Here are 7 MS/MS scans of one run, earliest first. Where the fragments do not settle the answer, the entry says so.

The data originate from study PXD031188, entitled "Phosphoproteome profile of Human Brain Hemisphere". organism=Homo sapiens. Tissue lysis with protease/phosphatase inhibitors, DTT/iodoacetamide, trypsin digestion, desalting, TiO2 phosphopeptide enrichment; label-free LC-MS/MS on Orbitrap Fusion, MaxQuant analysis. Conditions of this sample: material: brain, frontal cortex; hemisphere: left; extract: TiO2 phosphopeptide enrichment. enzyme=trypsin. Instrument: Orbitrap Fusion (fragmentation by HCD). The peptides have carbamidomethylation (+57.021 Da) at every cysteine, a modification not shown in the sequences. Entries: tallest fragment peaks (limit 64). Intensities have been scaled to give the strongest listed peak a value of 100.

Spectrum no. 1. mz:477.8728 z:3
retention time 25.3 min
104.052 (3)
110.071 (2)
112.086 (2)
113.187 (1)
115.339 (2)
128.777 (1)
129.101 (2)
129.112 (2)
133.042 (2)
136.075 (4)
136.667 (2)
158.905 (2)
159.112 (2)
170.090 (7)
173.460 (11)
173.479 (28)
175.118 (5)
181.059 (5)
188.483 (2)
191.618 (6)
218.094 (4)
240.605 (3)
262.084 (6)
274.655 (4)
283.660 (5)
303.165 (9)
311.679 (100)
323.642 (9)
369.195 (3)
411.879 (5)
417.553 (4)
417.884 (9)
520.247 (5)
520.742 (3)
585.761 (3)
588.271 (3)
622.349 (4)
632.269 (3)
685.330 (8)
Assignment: NM(ox)MAACDPRHGR
ID confidence: very likely
PTMs: oxidation on M2
Identified fragments: 104.05 -> imm(M), 110.07 -> imm(H), 112.09 -> imm(R-NH3), 129.11 -> imm(R), 133.04 -> imm(C(cam)), 175.12 -> y1, 262.08 -> b2, 303.17 -> y5-NH3^2, 311.68 -> y5^2, 369.20 -> y3, 520.25 -> y9^2, 585.76 -> y10^2, 622.35 -> y5

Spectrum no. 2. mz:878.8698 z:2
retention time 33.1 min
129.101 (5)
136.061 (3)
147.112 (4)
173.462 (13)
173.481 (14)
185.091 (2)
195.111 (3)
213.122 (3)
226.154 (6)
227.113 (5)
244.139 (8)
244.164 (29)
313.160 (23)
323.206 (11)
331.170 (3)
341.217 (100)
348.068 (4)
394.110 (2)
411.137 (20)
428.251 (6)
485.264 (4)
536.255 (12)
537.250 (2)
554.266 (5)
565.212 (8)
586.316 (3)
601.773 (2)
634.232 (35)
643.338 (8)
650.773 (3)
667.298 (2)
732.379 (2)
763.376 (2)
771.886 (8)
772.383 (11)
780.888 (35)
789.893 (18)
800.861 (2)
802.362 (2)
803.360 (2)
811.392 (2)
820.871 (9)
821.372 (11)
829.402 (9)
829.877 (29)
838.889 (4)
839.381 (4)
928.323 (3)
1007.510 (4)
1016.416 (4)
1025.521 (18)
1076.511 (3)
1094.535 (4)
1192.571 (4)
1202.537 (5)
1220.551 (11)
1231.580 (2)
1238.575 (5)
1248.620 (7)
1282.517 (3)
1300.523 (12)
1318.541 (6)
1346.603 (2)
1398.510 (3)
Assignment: SRS(ph)PGS(ph)PVGEGTGSPPK
ID confidence: near certain
PTMs: phosphorylation on S3 and phosphorylation on S6; From protein: Alpha-adducin (ADD1, P35611)
Identified fragments: 129.10 -> y1-H2O, 147.11 -> y1, 185.09 -> internal SP, 195.11 -> internal PP, 226.15 -> y2-H2O, 227.11 -> b2-NH3, 244.14 -> b2, 244.16 -> y2, 313.16 -> b3-H3PO4, 323.21 -> y3-H2O, 341.22 -> y3, 394.11 -> b3-NH3, 411.14 -> b3, 428.25 -> y4, 485.26 -> y5, 565.21 -> b5, 586.32 -> y6, 634.23 -> b6-H3PO4, 643.34 -> y7, 772.38 -> y8, 811.39 -> y9-H2O, 829.40 -> y9, 829.88 -> prec-H3PO4^2, 928.32 -> b8, 1007.51 -> y11-H2O, 1016.42 -> b10-H3PO4, 1025.52 -> y11, 1094.54 -> y12-H3PO4, 1248.62 -> y14-H3PO4, 1318.54 -> b14-H3PO4, 1346.60 -> y14, 1398.51 -> b14-H2O

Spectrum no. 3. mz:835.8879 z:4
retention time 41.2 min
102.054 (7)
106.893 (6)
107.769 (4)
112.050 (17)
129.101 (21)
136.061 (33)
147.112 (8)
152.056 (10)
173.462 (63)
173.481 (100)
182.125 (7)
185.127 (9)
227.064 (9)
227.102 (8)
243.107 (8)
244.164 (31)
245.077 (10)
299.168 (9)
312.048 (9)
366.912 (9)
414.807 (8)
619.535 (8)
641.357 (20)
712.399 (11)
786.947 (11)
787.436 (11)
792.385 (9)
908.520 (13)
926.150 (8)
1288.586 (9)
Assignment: LANQDEGPEDEEDEVPKKQNS(ph)PVAPTAQPK
ID confidence: very likely
PTMs: phosphorylation on S21; From protein: Coiled-coil and C2 domain-containing protein 1A (CC2D1A, Q6P1N0)
Identified fragments: 102.05 -> imm(E), 129.10 -> y1-H2O, 147.11 -> y1, 185.13 -> b2, 244.16 -> y2, 299.17 -> b3, 641.36 -> y6, 712.40 -> y7, 786.95 -> y15-H3PO4^2, 908.52 -> y9

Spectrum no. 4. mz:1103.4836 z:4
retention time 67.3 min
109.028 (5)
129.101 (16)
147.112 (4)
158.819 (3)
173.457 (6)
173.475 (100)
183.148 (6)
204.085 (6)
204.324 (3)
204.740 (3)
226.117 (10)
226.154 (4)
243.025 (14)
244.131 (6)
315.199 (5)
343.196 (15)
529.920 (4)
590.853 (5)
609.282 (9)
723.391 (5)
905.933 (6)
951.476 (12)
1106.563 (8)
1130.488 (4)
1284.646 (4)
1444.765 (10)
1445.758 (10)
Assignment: KDVPLGPEDPKEEDGS(ph)FDYS(ph)DEDNKPLQGSQTSLDGTIK
ID confidence: long shot
Other candidates: KDVPLGPEDPKEEDGSFDY(ph)S(ph)DEDNKPLQGSQTSLDGTIK [long shot]; KDVPLGPEDPKEEDGS(ph)FDY(ph)SDEDNKPLQGSQTSLDGTIK [long shot]
Identified fragments for the leading candidate: 129.10 -> y1-H2O, 147.11 -> y1, 226.12 -> b2-H2O, 244.13 -> b2, 315.20 -> a3, 343.20 -> b3, 609.28 -> internal PLGPED, 951.48 -> b9, 1106.56 -> y11, 1444.77 -> y14, 1445.76 -> y14 13C

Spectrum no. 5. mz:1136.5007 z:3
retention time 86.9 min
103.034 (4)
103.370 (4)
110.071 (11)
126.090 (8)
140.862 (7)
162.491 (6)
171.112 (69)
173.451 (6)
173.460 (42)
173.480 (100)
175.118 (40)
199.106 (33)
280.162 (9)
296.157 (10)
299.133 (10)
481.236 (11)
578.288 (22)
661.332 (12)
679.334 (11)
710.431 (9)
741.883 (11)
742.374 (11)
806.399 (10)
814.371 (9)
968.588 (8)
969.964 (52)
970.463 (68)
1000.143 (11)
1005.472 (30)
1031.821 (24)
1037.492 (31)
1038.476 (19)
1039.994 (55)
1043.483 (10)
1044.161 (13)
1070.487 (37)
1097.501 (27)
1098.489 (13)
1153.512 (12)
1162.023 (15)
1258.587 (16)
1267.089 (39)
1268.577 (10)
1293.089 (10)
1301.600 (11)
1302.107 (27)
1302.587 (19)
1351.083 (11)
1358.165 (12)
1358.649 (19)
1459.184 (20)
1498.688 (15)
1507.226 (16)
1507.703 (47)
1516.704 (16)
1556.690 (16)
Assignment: TPPSNLS(ph)PIEDAS(ph)PTEELRQAAEMEELHR
ID confidence: likely
Other candidates: TPPS(ph)NLSPIEDAS(ph)PTEELRQAAEMEELHR [long shot]
Identified fragments for the leading candidate: 110.07 -> imm(H), 171.11 -> a2, 175.12 -> y1, 199.11 -> b2, 296.16 -> b3, 299.13 -> internal PSN, 679.33 -> b7-H3PO4, 741.88 -> y12^2, 806.40 -> y13^2, 969.96 -> y16^2, 970.46 -> y16^2 13C, 1039.99 -> y18-H3PO4^2, 1097.50 -> y19-H3PO4^2, 1098.49 -> b10-H2O, 1162.02 -> y20-H3PO4^2, 1267.09 -> y22-H3PO4^2, 1302.59 -> b12, 1507.70 -> y26-H3PO4^2, 1556.69 -> y26^2

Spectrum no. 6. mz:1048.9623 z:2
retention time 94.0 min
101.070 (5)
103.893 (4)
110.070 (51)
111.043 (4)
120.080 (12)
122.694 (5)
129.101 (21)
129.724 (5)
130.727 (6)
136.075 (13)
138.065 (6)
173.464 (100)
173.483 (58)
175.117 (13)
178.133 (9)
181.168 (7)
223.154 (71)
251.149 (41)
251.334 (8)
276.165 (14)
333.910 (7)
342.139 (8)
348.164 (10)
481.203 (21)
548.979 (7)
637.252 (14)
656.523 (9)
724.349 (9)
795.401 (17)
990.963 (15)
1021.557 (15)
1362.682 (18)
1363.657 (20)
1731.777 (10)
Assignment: HIDDSS(ph)PEDLIAAFTETR
ID confidence: likely
Other candidates: HIDDS(ph)SPEDLIAAFTETR [long shot]
From protein: Reticulon-3 (RTN3, O95197)
Identified fragments for the leading candidate: 110.07 -> imm(H), 120.08 -> imm(F), 175.12 -> y1, 223.15 -> a2, 251.15 -> b2, 276.17 -> y2, 348.16 -> b3-H2O, 481.20 -> b4, 637.25 -> b6-H3PO4, 724.35 -> y6, 795.40 -> y7, 1021.56 -> y9, 1362.68 -> y12, 1731.78 -> y15

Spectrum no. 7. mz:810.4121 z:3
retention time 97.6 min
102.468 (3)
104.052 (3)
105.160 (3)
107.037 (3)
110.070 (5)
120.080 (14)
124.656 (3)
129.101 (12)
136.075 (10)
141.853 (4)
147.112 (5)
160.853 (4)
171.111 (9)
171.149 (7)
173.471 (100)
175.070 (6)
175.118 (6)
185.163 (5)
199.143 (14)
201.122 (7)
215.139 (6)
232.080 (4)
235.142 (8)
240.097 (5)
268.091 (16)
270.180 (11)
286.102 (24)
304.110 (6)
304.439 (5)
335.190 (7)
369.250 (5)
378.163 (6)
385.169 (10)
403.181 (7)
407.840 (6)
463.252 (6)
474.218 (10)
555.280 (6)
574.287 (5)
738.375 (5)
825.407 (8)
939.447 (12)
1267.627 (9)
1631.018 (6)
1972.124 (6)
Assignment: DSTVAVVVYDITNLNSFQQTSK
ID confidence: very likely
PTMs: none; From protein: Ras-related protein Rab-6B (RAB6B, Q9NRW1)
Identified fragments: 120.08 -> imm(F), 129.10 -> y1-H2O, 136.08 -> imm(Y), 147.11 -> y1, 175.07 -> a2, 270.18 -> internal VAV, 286.10 -> b3-H2O, 304.11 -> b3, 335.19 -> y3, 369.25 -> internal VAVV, 378.16 -> internal VYD, 385.17 -> b4-H2O, 403.18 -> b4, 463.25 -> y4, 474.22 -> b5, 555.28 -> b6-H2O, 574.29 -> y5-NH3, 738.38 -> y6, 825.41 -> y7, 939.45 -> y8, 1267.63 -> y11